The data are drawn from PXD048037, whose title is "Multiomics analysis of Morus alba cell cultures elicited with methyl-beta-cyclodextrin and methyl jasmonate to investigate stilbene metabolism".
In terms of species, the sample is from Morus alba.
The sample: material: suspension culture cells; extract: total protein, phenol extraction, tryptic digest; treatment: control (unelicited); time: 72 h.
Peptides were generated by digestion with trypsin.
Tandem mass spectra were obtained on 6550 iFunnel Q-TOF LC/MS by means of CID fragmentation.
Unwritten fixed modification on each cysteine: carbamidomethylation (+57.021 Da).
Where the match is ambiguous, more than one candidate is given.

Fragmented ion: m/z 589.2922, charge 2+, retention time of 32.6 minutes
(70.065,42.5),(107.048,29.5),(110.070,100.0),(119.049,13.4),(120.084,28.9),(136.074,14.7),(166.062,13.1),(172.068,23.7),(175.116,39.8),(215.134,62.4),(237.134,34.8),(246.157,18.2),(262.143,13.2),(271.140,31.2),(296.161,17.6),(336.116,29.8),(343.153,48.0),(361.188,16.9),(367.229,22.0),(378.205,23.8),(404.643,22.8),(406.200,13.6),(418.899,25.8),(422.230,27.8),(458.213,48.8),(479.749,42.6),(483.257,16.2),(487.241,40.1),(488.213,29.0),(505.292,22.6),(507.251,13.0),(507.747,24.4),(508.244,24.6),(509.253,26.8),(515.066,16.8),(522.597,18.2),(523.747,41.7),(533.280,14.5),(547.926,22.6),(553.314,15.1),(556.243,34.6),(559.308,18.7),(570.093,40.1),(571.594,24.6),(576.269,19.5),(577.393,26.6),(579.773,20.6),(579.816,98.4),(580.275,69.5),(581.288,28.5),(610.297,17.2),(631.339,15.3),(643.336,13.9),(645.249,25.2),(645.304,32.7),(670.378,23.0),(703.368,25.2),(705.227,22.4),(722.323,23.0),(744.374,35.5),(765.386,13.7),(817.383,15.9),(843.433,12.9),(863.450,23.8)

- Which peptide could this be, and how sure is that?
  YGNVVHFGER 99%

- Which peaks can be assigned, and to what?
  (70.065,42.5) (?),(107.048,29.5) (?),(110.070,100.0) (immonium H),(119.049,13.4) (?),(120.084,28.9) (?),(136.074,14.7) (immonium Y),(166.062,13.1) (?),(172.068,23.7) (?),(175.116,39.8) (y1),(215.134,62.4) (?),(237.134,34.8) (?),(246.157,18.2) (?),(262.143,13.2) (?),(271.140,31.2) (GNV internal),(296.161,17.6) (?),(336.116,29.8) (?),(343.153,48.0) (?),(361.188,16.9) (y3),(367.229,22.0) (?),(378.205,23.8) (?),(404.643,22.8) (?),(406.200,13.6) (?),(418.899,25.8) (?),(422.230,27.8) (y7++),(458.213,48.8) (?),(479.749,42.6) (?),(483.257,16.2) (?),(487.241,40.1) (?),(488.213,29.0) (?),(505.292,22.6) (?),(507.251,13.0) (?),(507.747,24.4) (y9++),(508.244,24.6) (y4),(509.253,26.8) (?),(515.066,16.8) (?),(522.597,18.2) (?),(523.747,41.7) (?),(533.280,14.5) (b5),(547.926,22.6) (?),(553.314,15.1) (?),(556.243,34.6) (?),(559.308,18.7) (?),(570.093,40.1) (?),(571.594,24.6) (?),(576.269,19.5) (?),(577.393,26.6) (?),(579.773,20.6) (?),(579.816,98.4) (?),(580.275,69.5) (precursor-H2O++),(581.288,28.5) (?),(610.297,17.2) (?),(631.339,15.3) (?),(643.336,13.9) (?),(645.249,25.2) (?),(645.304,32.7) (y5),(670.378,23.0) (?),(703.368,25.2) (?),(705.227,22.4) (?),(722.323,23.0) (?),(744.374,35.5) (y6),(765.386,13.7) (?),(817.383,15.9) (b7),(843.433,12.9) (y7),(863.450,23.8) (?)